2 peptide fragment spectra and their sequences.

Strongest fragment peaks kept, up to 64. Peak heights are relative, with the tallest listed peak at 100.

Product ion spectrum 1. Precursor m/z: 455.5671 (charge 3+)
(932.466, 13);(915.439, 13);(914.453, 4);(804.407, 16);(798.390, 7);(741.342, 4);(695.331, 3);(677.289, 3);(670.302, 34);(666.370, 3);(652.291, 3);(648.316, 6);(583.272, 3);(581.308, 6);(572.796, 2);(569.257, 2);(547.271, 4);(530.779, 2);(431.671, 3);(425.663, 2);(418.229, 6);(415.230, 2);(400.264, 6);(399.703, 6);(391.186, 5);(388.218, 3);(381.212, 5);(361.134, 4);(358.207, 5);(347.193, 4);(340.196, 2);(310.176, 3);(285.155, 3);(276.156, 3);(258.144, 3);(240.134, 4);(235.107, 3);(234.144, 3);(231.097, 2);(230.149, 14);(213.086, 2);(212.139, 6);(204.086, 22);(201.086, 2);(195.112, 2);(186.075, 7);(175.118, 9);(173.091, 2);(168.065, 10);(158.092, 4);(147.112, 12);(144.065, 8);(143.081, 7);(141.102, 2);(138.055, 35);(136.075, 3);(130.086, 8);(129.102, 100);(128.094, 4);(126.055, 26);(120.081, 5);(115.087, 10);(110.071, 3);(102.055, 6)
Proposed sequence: TKQGVTEAAEK and O-linked sugar of composition HexNAc1 (+203.079 Da), position not fixed by the fragments (0.90)
Fragment matches:
- 147.11: y1
- 276.16: y2
- 347.19: y3
- 418.23: y4
- 547.27: y5
- 648.32: y6
- 804.41: y8
- 932.47: y9
- 530.78: y10^2+
- 230.15: b2
- 358.21: b3
- 415.23: b4
- 129.10: y1-H2O
- 130.09: y1-NH3
- 258.14: y2-H2O
- 914.45: y9-H2O
- 915.44: y9-NH3
- 212.14: b2-H2O
- 340.20: b3-H2O
- 798.39: b8-NH3
- 399.70: b8-NH3^2+
- 138.06: HexNAc fragment oxonium
- 144.07: HexNAc fragment oxonium
- 168.07: HexNAc-2H2O oxonium
- 186.08: HexNAc-H2O oxonium
- 204.09: HexNAc oxonium
- 581.31: Y0^2+
- 115.09: internal AA-CO
- 143.08: internal AA
- 173.09: internal EA-CO
- 201.09: internal EA
- 213.09: internal TE-H2O
- 231.10: internal TE
- 285.16: internal QGV
- 102.06: immonium E

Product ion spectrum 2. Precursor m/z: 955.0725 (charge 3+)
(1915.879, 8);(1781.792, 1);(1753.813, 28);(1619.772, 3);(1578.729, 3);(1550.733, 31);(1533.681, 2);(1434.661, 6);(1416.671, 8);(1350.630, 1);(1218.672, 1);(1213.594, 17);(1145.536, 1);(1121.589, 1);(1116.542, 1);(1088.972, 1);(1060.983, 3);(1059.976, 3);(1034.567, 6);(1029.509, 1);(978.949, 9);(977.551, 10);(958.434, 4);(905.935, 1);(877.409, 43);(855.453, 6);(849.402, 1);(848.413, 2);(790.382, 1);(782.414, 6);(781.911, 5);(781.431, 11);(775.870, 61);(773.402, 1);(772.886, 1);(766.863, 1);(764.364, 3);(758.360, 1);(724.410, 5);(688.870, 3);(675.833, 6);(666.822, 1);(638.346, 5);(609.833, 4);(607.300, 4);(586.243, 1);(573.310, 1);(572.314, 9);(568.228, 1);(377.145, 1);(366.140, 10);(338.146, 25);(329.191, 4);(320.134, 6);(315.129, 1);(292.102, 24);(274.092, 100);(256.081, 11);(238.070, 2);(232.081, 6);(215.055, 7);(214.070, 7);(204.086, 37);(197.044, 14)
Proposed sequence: AEHPSSSPWPSVNR, carrying O-linked sugar of composition HexNAc2Hex2NeuAc2 (+1312.455 Da) at an undetermined site (0.90)
Fragment matches:
- 572.31: y5
- 855.45: y7
- 1029.51: y9
- 1116.54: y10
- 1213.59: y11
- 607.30: y11^2+
- 675.83: y12^2+
- 338.15: b3
- 666.82: y12-H2O^2+
- 320.13: b3-H2O
- 204.09: HexNAc oxonium
- 274.09: NeuAc-H2O oxonium
- 292.10: NeuAc oxonium
- 366.14: HexHexNAc oxonium
- 775.87: Y0^2+
- 877.41: Y1^2+
- 1550.73: Y0
- 1753.81: Y1

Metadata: Species in the dataset: Macaca mulatta and Rattus norvegicus. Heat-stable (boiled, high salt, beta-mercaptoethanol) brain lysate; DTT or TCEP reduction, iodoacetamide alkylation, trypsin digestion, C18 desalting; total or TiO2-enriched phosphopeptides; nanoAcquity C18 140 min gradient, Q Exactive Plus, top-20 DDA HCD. Experimental condition: material: dorsolateral prefrontal cortex; time: 25.3 years of age; age group: aged; extract: heat-stable fraction, total lysate (unenriched). For digestion, trypsin was used.